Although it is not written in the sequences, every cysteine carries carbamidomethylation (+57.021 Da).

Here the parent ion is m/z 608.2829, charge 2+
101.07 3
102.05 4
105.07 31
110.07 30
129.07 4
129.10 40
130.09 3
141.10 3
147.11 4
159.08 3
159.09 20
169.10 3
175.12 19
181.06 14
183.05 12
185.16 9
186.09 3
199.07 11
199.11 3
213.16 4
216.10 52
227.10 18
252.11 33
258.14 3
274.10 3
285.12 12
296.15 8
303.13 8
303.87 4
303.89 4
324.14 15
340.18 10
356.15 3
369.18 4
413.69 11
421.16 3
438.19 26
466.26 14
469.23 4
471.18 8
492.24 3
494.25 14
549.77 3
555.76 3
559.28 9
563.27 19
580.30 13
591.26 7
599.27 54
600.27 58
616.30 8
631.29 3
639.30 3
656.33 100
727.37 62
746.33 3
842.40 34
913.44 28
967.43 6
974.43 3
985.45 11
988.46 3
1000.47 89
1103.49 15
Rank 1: SQSADAPGPTER [0.99]
Formula: C48H78N16O21
Monoisotopic mass: 1214.5527 Da
Explained intensity: 46%
Bond coverage: 7 of 11
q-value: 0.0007
Protein's organism: Homo sapiens
Observed mass: 1214.551 Da
Order not shown by the fragments: S1-Q2, G8-E11
Assigned peaks:
101.07	immonium Q
102.05	immonium E
141.10	int(AP-CO)
159.08	int(SA)
169.10	int(AP)
175.12	y1
199.07	b2-NH3
199.11	int(PT)
216.10	b2
274.10	int(SAD)
285.12	b3-H2O
303.13	b3
356.15	b4-H2O
471.18	b5-H2O
555.76	y11-H2O++
559.28	y5
639.30	y6-NH3
656.33	y6
727.37	y7
842.40	y8
913.44	y9
1000.47	y10

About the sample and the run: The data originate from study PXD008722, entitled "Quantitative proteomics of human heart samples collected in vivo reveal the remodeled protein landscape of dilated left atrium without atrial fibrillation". The specimen is from Homo sapiens. The digesting enzyme was trypsin. Fragmentation: HCD; instrument: Q Exactive.